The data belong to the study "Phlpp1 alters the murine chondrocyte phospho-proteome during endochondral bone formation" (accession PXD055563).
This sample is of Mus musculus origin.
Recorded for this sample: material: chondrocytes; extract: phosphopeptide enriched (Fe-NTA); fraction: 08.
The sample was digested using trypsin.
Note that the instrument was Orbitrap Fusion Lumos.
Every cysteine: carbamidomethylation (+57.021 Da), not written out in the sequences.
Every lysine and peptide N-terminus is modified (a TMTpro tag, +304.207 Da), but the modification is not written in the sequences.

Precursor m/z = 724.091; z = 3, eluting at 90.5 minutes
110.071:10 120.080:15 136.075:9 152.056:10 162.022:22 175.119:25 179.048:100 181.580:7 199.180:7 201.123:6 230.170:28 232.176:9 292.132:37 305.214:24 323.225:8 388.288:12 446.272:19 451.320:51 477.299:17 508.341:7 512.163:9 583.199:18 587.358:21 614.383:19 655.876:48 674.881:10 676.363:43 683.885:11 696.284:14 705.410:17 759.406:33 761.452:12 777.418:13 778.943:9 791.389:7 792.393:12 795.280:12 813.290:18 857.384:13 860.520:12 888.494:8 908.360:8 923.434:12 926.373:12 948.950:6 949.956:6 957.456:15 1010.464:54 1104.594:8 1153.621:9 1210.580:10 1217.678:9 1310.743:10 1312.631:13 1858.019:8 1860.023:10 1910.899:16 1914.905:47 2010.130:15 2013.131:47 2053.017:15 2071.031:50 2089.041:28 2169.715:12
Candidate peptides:
1) TKDIEDVFYK: 0.99
Modifications: only the fixed ones
Cleavages seen: 6 of 9
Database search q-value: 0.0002
From protein: Serine/arginine-rich splicing factor 1 (Srsf1, Q6PDM2)
Position in protein: 29-38
Protein's organism: Mus musculus
Interpreted peaks:
110.071 10 ?
120.080 15 immonium F
136.075 9 immonium Y
152.056 10 ?
162.022 22 ?
175.119 25 ?
179.048 100 ?
181.580 7 ?
199.180 7 ?
201.123 6 ?
230.170 28 ?
232.176 9 ?
292.132 37 ?
305.214 24 whole tag
323.225 8 ?
388.288 12 ?
446.272 19 ?
451.320 51 y1+
477.299 17 b3++
508.341 7 ?
512.163 9 ?
583.199 18 ?
587.358 21 ?
614.383 19 y2+
655.876 48 b6++
674.881 10 ?
676.363 43 ?
683.885 11 ?
696.284 14 ?
705.410 17 b7++
759.406 33 ?
761.452 12 y3+
777.418 13 ?
778.943 9 b8++
791.389 7 ?
792.393 12 ?
795.280 12 ?
813.290 18 ?
857.384 13 ?
860.520 12 y4+
888.494 8 ?
908.360 8 ?
923.434 12 ?
926.373 12 ?
948.950 6 ?
949.956 6 ?
957.456 15 ?
1010.464 54 ?
1104.594 8 y6+
1153.621 9 ?
1210.580 10 ?
1217.678 9 y7+
1310.743 10 b6+
1312.631 13 ?
1858.019 8 ?
1860.023 10 ?
1910.899 16 ?
1914.905 47 ?
2010.130 15 ?
2013.131 47 ?
2053.017 15 ?
2071.031 50 ?
2089.041 28 ?
2169.715 12 ?